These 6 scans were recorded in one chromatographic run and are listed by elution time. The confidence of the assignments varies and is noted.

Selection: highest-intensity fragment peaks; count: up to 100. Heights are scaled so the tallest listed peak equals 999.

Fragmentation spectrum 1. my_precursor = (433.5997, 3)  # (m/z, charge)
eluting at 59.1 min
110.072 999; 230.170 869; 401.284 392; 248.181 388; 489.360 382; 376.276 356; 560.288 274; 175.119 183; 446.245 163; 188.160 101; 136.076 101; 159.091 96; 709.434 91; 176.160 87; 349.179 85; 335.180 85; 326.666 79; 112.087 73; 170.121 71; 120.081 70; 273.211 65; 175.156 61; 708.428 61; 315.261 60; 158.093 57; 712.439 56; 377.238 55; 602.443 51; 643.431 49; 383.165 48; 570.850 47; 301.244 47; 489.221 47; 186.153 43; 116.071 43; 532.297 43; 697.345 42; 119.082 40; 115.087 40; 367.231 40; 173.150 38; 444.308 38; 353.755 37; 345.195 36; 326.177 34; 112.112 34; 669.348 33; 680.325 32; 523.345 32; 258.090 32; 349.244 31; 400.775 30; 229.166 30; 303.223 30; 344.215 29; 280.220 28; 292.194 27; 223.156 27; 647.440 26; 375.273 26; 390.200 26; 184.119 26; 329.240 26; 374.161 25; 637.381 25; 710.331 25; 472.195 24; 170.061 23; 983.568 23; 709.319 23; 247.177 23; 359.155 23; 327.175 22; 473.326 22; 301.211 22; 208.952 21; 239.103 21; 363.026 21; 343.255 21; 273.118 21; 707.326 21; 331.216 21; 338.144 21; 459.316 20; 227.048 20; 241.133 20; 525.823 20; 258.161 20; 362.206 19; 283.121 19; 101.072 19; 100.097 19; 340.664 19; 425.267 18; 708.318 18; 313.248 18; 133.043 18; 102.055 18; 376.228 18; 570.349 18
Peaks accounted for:
376.28	y1+ +K[+229.1629]
489.36	y2+ +L
602.44	y3+ +I
331.22	b1+ +[+229.1629]-T
446.25	b2+ +N[+0.9840]
560.29	b3+ +N
697.35	b4+ +H
349.18	b4++
680.33	b4-NH3+
340.66	b4-NH3++
303.22	a1+
532.30	a3+
669.35	a4+
110.07	immonium H
230.17	whole tag
Candidate peptides: {"[+229.1629]-TN[+0.9840]NHILK[+229.1629]": "98%"}
Modifications: a TMT 6/10/11-plex tag on the N-terminus, deamidation on N2 and a TMT 6/10/11-plex tag on K7 | Calculated mass: 1297.7760 Da

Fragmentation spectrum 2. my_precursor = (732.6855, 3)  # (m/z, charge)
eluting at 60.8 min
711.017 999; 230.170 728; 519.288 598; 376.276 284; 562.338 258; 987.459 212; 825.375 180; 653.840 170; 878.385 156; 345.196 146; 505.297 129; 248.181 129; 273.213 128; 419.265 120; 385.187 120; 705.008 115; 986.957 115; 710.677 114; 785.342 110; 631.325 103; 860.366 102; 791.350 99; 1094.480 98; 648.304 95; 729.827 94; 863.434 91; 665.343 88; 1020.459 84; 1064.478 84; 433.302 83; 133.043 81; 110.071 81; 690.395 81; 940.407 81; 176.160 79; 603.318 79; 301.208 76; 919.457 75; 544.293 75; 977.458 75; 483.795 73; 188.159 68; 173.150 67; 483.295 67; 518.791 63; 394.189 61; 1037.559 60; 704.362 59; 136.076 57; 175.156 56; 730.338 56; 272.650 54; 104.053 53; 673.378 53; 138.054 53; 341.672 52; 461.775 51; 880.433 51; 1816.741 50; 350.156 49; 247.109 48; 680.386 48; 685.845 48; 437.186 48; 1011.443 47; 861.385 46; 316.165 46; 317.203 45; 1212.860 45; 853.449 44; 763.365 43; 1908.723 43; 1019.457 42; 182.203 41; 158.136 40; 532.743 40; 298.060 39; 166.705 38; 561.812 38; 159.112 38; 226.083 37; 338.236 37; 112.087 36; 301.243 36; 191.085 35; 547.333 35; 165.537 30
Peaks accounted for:
376.28	y1+ +K[+229.1629]
433.30	y2+ +G
562.34	y3+ +E
690.40	y4+ +Q
853.45	y5+ +Y
301.21	b1+ +[+229.1629]-A
544.29	b4+ +GGE
631.33	b5+ +S
791.35	b6+ +C[+57.0215]
878.39	b7+ +S
977.46	b8+ +V
1064.48	b9+ +S
673.38	y4-NH3+
860.37	b7-H2O+
273.21	a1+
104.05	immonium M
133.04	immonium C(cam)
136.08	immonium Y
230.17	whole tag
Candidate peptides: {"[+229.1629]-AGGESC[+57.0215]SVSMM[+15.9949]YQEGK[+229.1629] at M+1": "45%", "[+229.1629]-AGGESC[+57.0215]SVSM[+15.9949]MYQEGK[+229.1629] at M+1": "45%"}
The peaks do not settle the modification site.

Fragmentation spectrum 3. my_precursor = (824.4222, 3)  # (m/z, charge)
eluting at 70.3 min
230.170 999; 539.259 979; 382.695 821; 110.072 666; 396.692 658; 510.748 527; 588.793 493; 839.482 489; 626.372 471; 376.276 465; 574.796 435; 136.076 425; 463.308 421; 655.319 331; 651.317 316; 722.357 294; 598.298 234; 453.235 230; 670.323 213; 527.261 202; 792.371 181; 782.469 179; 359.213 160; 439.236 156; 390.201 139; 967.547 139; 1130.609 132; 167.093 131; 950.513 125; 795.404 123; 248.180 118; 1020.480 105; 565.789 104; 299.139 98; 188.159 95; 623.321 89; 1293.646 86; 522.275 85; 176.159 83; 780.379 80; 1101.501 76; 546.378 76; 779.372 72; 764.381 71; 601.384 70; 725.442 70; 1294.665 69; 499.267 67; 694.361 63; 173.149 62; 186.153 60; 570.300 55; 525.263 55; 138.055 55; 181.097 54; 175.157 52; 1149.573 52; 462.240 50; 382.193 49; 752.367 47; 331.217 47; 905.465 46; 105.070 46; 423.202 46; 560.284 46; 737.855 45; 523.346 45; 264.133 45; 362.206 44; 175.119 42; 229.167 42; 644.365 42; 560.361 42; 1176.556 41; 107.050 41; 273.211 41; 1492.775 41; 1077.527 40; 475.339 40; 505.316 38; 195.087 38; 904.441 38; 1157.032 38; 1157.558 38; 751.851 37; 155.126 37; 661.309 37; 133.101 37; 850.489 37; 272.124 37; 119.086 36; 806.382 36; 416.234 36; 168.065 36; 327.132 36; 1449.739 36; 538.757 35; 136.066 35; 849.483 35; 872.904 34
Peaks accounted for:
376.28	y1+ +K[+229.1629]
463.31	y2+ +S
626.37	y3+ +Y
725.44	y4+ +V
782.47	y5+ +G
839.48	y6+ +G
967.55	y7+ +Q
1130.61	y8+ +Y
1449.74	y11+ +GVY
390.20	b1+ +[+229.1629]-C[+57.0215]
527.26	b2+ +H
264.13	b2++
598.30	b3+ +A
655.32	b4+ +G
792.37	b5+ +H
396.69	b5++
905.47	b6+ +L
453.24	b6++
1020.48	b7+ +N[+0.9840]
510.75	b7++
539.26	b8++ +G
588.79	b9++ +V
670.32	b10++ +Y
751.85	b11++ +Y
872.90	b14++ +QGG
950.51	y7-NH3+
362.21	a1+
499.27	a2+
570.30	a3+
764.38	a5+
167.09	internal-GH-CO
195.09	internal-GH
272.12	internal-N[+0.9840]GV
299.14	internal-YY-CO
327.13	internal-YY
423.20	internal-GHLN[+0.9840]
110.07	immonium H
136.08	immonium Y
230.17	whole tag
Candidate peptides: {"[+229.1629]-C[+57.0215]HAGHLN[+0.9840]GVYYQGGVYSK[+229.1629] at M+2": "90%"}
Modifications: a TMT 6/10/11-plex tag on the N-terminus, carbamidomethylation on C1, deamidation on N7 and a TMT 6/10/11-plex tag on K18 | Calculated mass: 2468.2313 Da

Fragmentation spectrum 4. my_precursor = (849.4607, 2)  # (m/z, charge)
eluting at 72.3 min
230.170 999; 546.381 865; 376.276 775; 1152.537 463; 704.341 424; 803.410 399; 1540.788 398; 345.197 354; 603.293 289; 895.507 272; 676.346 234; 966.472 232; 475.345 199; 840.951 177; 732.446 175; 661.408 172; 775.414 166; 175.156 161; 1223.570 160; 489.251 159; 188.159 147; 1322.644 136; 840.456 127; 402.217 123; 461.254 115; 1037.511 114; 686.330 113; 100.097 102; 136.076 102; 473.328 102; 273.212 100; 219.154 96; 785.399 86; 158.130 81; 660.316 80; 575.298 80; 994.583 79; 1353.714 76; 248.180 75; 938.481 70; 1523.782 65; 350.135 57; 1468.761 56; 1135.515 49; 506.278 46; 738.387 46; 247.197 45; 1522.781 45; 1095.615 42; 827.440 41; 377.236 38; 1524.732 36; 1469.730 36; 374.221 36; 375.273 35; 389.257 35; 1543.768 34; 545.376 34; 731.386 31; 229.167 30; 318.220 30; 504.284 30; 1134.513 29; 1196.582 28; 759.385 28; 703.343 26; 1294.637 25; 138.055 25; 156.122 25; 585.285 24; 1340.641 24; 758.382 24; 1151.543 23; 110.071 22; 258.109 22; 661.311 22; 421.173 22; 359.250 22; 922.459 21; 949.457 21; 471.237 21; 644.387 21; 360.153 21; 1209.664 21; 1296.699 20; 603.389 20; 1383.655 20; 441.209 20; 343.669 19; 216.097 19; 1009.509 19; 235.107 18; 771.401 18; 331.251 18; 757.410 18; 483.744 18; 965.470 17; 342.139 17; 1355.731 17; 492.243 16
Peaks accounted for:
376.28	y1+ +K[+229.1629]
475.35	y2+ +V
546.38	y3+ +A
661.41	y4+ +D
732.45	y5+ +A
895.51	y6+ +Y
1296.70	y10+
1353.71	y11+ +G
345.20	b1+ +[+229.1629]-D
402.22	b2+ +G
803.41	b6+
966.47	b7+ +Y
483.74	b7++
1037.51	b8+ +A
1152.54	b9+ +D
1223.57	b10+ +A
1322.64	b11+ +V
359.25	y1-NH3+
644.39	y4-NH3+
785.40	b6-H2O+
949.46	b7-NH3+
1135.52	b9-NH3+
603.29	b10-H2O++
374.22	a2+
938.48	a7+
840.46	prec-H2O++
840.95	prec-NH3++
235.11	internal-YA
258.11	internal-ADA
350.14	internal-YAD
421.17	internal-YADA
136.08	immonium Y
230.17	whole tag
Candidate peptides: {"[+229.1629]-DGRSTGYADAVK[+229.1629]": "80%", "[+229.1629]-DGSRTGYADAVK[+229.1629]": "10%"}
The peaks leave doubt about the order of one residue pair.

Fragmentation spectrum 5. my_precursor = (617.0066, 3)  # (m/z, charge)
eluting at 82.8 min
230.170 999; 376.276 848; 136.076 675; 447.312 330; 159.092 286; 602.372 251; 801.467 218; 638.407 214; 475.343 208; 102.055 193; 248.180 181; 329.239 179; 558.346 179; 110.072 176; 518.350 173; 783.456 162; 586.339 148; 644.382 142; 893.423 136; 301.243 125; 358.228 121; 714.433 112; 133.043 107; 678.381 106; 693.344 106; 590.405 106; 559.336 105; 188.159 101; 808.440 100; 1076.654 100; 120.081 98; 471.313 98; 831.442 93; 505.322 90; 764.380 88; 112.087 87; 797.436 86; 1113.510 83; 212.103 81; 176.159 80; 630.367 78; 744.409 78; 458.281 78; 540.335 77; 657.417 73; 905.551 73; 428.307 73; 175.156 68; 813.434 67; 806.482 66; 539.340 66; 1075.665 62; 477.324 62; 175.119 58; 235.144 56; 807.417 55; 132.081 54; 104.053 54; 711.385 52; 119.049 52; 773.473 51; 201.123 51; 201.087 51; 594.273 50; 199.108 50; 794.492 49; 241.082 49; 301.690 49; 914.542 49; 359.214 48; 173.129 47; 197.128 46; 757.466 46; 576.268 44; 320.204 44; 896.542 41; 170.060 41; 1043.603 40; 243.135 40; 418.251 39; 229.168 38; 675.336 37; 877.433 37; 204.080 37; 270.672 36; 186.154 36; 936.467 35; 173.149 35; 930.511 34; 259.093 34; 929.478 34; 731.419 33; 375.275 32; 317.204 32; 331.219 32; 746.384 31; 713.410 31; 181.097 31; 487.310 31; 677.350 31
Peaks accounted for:
376.28	y1+ +K[+229.1629]
505.32	y2+ +E
602.37	y3+ +P
301.69	y3++
731.42	y4+ +E
359.21	b1+ +[+229.1629]-E
458.28	b2+ +V
630.37	b4+ +TA
744.41	b5+ +N
831.44	b6+ +S
930.51	b7+ +V
487.31	y2-H2O+
713.41	y4-H2O+
813.43	b6-H2O+
331.22	a1+
102.06	immonium E
159.09	immonium W
230.17	whole tag
Candidate peptides: {"[+229.1629]-EVTANSVWEPEK[+229.1629] at M+2": "99%"}
Modifications: a TMT 6/10/11-plex tag on the N-terminus and a TMT 6/10/11-plex tag on K12 | Calculated mass: 1845.9878 Da

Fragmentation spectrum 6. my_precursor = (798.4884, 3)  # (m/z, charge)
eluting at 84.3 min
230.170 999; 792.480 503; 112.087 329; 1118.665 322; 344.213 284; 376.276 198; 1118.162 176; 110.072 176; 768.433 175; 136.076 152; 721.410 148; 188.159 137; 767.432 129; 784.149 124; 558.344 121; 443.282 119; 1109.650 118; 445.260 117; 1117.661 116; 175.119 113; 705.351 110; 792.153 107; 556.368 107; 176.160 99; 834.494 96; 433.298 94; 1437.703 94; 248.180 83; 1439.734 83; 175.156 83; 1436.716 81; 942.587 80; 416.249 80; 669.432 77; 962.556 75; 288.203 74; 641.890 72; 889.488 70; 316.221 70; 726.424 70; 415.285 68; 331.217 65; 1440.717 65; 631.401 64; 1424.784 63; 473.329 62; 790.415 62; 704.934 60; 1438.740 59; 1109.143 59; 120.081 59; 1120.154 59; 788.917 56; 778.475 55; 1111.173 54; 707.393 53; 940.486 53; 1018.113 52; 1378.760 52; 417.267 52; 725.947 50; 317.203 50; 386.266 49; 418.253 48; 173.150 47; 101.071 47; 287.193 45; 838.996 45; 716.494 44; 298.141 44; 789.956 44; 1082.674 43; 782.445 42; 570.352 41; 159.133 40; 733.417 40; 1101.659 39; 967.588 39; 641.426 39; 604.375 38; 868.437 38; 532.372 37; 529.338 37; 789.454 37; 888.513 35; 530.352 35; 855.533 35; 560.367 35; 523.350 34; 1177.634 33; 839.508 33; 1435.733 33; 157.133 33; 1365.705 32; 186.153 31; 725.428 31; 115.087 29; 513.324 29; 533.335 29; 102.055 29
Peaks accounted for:
376.28	y1+ +K[+229.1629]
433.30	y2+ +G
532.37	y3+ +V
716.49	y5+ +AL
942.59	y7+ +PE
641.89	y10++ +PSR
344.21	b1+ +[+229.1629]-N
443.28	b2+ +V
556.37	b3+ +L
604.38	b9++
725.95	b11++ +SR
839.00	b13++ +PE
316.22	a1+
415.29	a2+
792.15	prec-H2O+++
792.48	prec-NH3+++
298.14	internal-PEA
102.06	immonium E
112.09	immonium R-NH3
230.17	whole tag
Candidate peptides: {"[+229.1629]-NVLLEGVRPSRPEALVGK[+229.1629] at M+1": "99%"}
Modifications: a TMT 6/10/11-plex tag on the N-terminus and a TMT 6/10/11-plex tag on K18 | Calculated mass: 2391.4368 Da

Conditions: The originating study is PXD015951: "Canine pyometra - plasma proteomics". Species: Canis lupus familiaris. Experimental condition: material: blood plasma. Protease: trypsin. Spectrometer: Q Exactive Plus.